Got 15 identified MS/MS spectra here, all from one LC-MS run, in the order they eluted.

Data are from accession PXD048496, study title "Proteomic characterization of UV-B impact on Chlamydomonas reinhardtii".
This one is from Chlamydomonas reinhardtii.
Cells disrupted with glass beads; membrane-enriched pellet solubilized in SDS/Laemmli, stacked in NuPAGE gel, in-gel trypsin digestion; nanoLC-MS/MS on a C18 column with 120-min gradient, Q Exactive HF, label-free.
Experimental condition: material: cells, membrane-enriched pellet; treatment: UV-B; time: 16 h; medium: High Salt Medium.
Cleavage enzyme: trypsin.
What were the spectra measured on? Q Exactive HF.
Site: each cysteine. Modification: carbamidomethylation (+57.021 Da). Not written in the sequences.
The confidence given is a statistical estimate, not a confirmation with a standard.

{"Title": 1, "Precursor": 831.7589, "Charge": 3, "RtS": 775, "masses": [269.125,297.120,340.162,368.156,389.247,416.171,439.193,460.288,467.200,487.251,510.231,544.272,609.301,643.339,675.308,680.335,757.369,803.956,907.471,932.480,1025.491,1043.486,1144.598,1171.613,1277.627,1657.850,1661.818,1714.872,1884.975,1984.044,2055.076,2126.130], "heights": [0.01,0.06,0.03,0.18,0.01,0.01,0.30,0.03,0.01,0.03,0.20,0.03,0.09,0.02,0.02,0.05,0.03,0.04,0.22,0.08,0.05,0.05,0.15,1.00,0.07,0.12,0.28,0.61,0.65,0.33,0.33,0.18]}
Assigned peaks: 389.247 (y4), 460.288 (y5), 932.480 (y10), 1171.613 (y13), 1657.850 (y18), 1714.872 (y19), 907.471 (y20 2+), 1884.975 (y21), 1984.044 (y22), 2055.076 (y23), 2126.130 (y24), 297.120 (b4), 368.156 (b5), 439.193 (b6), 510.231 (b7), 609.301 (b8), 680.335 (b9), 269.125 (a4), 340.162 (a5), 487.251 (internal PSSSK)
Putative peptide: [-17.0265]-QGAGAAAVAVGPSSSKPAAGGQTEAGGKK (prob. 0.90)

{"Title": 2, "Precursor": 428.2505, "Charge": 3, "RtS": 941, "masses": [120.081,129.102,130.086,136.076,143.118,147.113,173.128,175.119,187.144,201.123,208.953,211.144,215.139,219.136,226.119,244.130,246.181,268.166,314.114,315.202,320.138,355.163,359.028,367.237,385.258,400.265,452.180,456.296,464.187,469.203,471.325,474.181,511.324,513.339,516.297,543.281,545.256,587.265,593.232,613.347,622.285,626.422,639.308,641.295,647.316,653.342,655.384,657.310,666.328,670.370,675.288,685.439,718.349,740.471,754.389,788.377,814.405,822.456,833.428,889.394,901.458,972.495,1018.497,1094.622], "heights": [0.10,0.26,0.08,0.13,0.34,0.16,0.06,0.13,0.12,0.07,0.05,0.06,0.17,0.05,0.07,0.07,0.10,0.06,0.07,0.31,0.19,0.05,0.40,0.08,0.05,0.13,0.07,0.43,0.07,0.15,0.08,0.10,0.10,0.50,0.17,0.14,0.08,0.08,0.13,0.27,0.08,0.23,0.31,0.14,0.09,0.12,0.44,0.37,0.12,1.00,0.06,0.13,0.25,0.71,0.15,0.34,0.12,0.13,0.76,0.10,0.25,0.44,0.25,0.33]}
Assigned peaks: 147.113 (y1), 246.181 (y2), 513.339 (y5), 626.422 (y6), 740.471 (y7), 543.281 (b5), 129.102 (y1-H2O), 130.086 (y1-NH3), 1094.622 (y10-H2O), 639.308 (b6-H2O), 143.118 (a2), 268.166 (internal LGP)
Putative peptide: AVEDKNLGPLVK (prob. 0.90)
Probable second peptide in the scan: VTLALDKDDPAK (3+, m/z 429.24): 201.123 (b2), 315.202 (y3), 545.256 (y5), 788.377 (y7), 901.458 (y8), 972.495 (y9)

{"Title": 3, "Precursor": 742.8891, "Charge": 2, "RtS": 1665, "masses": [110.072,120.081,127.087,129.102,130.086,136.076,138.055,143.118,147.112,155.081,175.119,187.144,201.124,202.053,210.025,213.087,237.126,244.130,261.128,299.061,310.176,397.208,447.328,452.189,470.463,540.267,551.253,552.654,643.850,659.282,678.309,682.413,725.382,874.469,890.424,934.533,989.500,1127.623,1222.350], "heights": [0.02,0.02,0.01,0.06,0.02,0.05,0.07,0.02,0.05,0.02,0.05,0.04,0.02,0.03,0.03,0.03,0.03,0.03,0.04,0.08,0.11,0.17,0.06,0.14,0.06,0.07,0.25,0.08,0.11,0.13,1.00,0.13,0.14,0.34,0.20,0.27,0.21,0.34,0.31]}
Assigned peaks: 147.112 (y1), 310.176 (y2), 397.208 (y3), 934.533 (y8), 452.189 (b5), 551.253 (b6), 890.424 (b9), 989.500 (b10), 129.102 (y1-H2O), 130.086 (y1-NH3), 110.072 (imm. H), 136.076 (imm. Y)
Putative peptide: AGAHDVPEIVVSYK (prob. 0.99)

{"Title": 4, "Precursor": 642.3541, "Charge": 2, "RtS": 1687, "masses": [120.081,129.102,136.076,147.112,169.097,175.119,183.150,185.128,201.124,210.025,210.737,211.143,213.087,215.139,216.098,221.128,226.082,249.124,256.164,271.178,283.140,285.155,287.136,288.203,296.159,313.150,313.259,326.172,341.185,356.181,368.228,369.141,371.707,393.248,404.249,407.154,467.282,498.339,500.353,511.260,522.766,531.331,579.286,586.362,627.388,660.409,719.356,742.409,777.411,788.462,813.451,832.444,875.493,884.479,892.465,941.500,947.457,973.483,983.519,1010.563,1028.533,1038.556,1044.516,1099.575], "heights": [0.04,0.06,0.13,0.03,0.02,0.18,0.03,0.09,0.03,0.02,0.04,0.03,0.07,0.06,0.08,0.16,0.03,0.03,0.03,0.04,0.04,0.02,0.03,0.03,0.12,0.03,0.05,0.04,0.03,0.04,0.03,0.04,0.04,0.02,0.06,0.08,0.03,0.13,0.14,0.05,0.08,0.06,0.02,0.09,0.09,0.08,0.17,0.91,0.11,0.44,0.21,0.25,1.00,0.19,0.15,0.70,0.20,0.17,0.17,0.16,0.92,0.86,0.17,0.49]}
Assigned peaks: 175.119 (y1), 742.409 (y6), 371.707 (y6 2+), 813.451 (y7), 884.479 (y8), 941.500 (y9), 1028.533 (y10), 1099.575 (y11), 185.128 (b2), 256.164 (b3), 216.098 (internal ASG), 287.136 (internal AASG)
Putative peptide: LAASGAAPELLDR (prob. 0.98)

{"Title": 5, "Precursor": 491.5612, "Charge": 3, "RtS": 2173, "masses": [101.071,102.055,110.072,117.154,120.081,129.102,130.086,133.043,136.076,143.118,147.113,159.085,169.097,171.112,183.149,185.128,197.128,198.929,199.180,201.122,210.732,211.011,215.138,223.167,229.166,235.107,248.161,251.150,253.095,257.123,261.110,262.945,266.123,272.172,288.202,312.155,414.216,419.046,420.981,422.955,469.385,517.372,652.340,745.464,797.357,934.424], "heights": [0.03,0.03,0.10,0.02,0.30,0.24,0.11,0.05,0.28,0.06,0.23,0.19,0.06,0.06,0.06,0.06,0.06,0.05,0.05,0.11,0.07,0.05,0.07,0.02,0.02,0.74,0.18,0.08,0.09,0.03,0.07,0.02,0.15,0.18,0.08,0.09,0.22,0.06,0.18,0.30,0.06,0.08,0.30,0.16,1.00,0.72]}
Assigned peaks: 147.113 (y1), 248.161 (y2), 797.357 (y7), 934.424 (y8), 129.102 (y1-H2O), 130.086 (y1-NH3), 235.107 (a2), 251.150 (internal LH), 253.095 (internal HD), 414.216 (internal YLH), 110.072 (imm. H), 120.081 (imm. F), 136.076 (imm. Y)
Putative peptide: DFYLHDADTFTK (prob. 0.90)

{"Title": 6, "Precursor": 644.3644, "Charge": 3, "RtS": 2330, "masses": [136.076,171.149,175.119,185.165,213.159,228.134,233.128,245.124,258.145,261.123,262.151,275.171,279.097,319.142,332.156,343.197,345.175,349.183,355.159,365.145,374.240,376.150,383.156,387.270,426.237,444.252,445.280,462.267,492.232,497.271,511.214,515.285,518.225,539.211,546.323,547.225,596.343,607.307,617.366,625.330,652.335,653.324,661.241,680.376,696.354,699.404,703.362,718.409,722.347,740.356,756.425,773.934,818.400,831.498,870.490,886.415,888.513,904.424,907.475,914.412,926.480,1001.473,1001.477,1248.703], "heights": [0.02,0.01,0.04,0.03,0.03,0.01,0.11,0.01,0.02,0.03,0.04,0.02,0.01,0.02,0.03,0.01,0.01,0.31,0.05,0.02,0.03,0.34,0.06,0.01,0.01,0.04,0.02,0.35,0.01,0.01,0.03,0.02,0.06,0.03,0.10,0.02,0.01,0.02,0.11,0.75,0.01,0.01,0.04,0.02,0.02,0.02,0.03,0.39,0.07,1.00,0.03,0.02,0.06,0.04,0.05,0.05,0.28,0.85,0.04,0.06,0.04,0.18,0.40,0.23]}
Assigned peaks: 275.171 (y2), 374.240 (y3), 445.280 (y4), 546.323 (y5), 617.366 (y6), 718.409 (y7), 831.498 (y8), 888.513 (y9), 213.159 (b2), 258.145 (y2-NH3), 870.490 (y9-H2O), 926.480 (b10-H2O), 185.165 (a2)
Putative peptide: LVINSTTASGVGITATAVQK (prob. 0.90)

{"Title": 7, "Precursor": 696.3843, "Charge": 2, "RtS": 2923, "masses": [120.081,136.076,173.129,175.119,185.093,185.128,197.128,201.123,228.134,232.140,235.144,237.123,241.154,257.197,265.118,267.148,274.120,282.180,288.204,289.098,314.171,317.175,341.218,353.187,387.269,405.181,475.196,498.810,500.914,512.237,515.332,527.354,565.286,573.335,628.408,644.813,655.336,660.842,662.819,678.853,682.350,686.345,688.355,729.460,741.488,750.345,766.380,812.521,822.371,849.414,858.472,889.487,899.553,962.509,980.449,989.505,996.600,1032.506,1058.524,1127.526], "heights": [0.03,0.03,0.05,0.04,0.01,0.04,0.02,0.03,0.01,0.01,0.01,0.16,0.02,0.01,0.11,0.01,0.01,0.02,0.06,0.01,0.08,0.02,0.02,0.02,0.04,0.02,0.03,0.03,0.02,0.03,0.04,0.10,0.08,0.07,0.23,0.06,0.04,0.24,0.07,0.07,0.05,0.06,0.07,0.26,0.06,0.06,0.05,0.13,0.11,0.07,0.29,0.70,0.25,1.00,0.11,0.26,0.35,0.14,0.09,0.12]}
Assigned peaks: 527.354 (y5), 628.408 (y6), 741.488 (y7), 812.521 (y8), 899.553 (y9), 996.600 (y10), 498.810 (y10 2+), 265.118 (b2), 475.196 (b4-H2O), 237.123 (a2), 282.180 (internal PAL), 136.076 (imm. Y)
Putative peptide: TYMPSAITPALVK (prob. 0.99)
Probable second peptide in the scan: GGSDWCTIQVLR (2+, m/z 696.34): 175.119 (y1), 288.204 (y2), 387.269 (y3), 515.332 (y4), 729.460 (y6), 889.487 (y7)

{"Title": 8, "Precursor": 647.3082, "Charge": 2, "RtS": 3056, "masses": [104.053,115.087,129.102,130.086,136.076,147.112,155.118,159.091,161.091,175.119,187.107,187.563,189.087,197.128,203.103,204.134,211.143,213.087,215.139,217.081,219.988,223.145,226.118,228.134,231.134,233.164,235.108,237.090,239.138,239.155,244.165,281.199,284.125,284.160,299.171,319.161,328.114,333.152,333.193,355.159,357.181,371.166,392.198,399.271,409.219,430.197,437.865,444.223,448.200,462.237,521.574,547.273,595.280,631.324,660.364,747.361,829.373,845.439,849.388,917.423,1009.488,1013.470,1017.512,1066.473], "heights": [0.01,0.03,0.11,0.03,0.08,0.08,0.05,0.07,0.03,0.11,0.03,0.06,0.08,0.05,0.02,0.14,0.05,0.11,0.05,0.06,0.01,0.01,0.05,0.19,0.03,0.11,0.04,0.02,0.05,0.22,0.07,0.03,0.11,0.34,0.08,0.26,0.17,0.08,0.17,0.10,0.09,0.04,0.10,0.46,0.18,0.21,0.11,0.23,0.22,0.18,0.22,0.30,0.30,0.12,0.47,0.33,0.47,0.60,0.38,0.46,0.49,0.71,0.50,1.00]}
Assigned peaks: 147.112 (y1), 333.193 (y2), 462.237 (y3), 747.361 (y6), 1066.473 (y9), 228.134 (b2), 129.102 (y1-H2O), 130.086 (y1-NH3), 444.223 (y3-H2O), 159.091 (imm. W)
Putative peptide: NIFGDEGVEWK (prob. 0.98)

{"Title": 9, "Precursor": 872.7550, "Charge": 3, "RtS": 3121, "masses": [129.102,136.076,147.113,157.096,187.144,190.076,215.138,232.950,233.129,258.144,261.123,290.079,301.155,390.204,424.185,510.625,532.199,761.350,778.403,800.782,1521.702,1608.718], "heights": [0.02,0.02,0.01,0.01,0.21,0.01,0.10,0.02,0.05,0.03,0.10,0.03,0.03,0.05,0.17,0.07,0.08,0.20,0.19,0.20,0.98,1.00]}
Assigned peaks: 147.113 (y1), 390.204 (y3), 778.403 (y6), 1521.702 (y12), 761.350 (y12 2+), 1608.718 (y13), 215.138 (b2), 129.102 (y1-H2O), 258.144 (y2-H2O), 187.144 (a2), 157.096 (internal VG), 233.129 (internal PY-CO), 261.123 (internal PY), 290.079 (internal CE), 424.185 (internal PYY), 136.076 (imm. Y)
Putative peptide: TIVGTPYYLSPELCEDKPYNEK (prob. 0.90)

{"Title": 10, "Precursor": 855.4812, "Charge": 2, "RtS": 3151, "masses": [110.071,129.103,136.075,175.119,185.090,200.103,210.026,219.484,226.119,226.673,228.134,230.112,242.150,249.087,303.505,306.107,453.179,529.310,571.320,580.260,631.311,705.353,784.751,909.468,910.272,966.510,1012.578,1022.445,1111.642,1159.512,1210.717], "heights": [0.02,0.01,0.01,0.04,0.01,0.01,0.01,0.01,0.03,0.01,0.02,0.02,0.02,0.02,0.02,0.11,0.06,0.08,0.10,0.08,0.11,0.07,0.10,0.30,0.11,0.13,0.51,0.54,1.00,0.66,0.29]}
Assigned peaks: 175.119 (y1), 529.310 (y5), 1012.578 (y10), 1111.642 (y11), 1210.717 (y12), 230.112 (b3), 185.090 (internal PS), 200.103 (internal AQ), 228.134 (internal QV)
Putative peptide: TAGAAQVVGLELAPSAVR (prob. 0.90)

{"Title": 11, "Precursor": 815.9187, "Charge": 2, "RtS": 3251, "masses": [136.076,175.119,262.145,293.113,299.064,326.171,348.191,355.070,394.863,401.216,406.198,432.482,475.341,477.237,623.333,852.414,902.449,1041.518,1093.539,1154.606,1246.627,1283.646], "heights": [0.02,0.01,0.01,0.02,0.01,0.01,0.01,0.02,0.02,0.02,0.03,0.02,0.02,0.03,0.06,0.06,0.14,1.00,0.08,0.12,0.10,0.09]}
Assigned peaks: 175.119 (y1), 401.216 (y3), 1041.518 (y9), 1154.606 (y10), 1283.646 (y11), 348.191 (b3), 477.237 (b4), 293.113 (internal YE), 406.198 (internal LYE), 136.076 (imm. Y)
Putative peptide: ALYELPEAELTPER (prob. 0.90)

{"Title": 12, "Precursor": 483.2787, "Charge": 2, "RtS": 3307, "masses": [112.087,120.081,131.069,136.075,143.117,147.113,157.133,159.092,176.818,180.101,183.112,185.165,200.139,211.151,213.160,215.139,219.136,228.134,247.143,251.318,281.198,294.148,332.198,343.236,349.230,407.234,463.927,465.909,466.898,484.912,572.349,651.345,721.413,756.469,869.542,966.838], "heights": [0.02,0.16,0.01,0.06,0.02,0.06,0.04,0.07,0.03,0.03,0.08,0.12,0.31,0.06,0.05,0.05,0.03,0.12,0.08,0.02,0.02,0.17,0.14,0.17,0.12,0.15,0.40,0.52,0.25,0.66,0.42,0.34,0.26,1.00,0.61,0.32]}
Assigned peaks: 147.113 (y1), 294.148 (y2), 407.234 (y3), 228.134 (b2), 343.236 (y3-CH4SO), 200.139 (a2), 120.081 (imm. F)
Putative peptide: NIFAIIM[+15.9949]K (prob. 0.90)

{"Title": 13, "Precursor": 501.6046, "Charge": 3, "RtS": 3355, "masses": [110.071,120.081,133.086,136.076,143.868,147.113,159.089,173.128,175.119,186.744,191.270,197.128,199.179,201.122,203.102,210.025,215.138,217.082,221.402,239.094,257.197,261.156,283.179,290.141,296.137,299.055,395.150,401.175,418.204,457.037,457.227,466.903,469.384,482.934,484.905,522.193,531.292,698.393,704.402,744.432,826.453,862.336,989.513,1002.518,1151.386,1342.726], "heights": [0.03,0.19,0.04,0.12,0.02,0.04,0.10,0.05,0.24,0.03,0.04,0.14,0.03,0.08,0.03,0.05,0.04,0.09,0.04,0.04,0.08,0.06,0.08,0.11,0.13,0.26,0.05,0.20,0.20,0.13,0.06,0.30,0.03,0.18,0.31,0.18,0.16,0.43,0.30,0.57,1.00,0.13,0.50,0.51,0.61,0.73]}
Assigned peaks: 175.119 (y1), 698.393 (y5), 826.453 (y6), 989.513 (y7), 201.122 (b2), 173.128 (a2), 120.081 (imm. F), 136.076 (imm. Y)
Putative peptide: LSEALYQTFFKR (prob. 0.90)

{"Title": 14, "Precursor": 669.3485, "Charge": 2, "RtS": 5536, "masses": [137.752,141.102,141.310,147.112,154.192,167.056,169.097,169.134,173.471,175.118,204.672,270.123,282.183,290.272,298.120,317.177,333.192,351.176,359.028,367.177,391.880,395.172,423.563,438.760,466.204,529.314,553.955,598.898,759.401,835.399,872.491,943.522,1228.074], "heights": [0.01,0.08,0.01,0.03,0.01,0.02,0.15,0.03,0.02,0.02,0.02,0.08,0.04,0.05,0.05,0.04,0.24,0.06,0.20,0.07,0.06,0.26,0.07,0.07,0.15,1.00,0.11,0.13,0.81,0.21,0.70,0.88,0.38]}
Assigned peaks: 147.112 (y1), 333.192 (y2), 529.314 (y4), 759.401 (y6), 872.491 (y7), 943.522 (y8), 298.120 (b2), 395.172 (b3), 466.204 (b4), 270.123 (a2), 367.177 (a3), 141.102 (internal PA-CO), 169.097 (internal PA), 282.183 (internal PAL)
Putative peptide: [-17.0265]-QWPALTEPVWK (prob. 0.99)

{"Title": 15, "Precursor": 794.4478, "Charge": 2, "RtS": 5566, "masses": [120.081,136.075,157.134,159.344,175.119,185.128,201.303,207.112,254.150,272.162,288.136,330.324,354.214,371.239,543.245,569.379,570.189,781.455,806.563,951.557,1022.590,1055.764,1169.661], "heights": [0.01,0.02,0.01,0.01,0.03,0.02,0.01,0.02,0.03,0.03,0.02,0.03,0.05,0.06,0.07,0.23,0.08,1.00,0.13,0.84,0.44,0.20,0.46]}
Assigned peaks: 175.119 (y1), 371.239 (y3), 569.379 (y5), 781.455 (y7), 951.557 (y9), 1022.590 (y10), 1169.661 (y11), 185.128 (b2), 272.162 (b3), 354.214 (y3-NH3), 254.150 (b3-H2O), 157.134 (a2), 120.081 (imm. F)
Putative peptide: IASFFAGIPDVVPVR (prob. 0.99)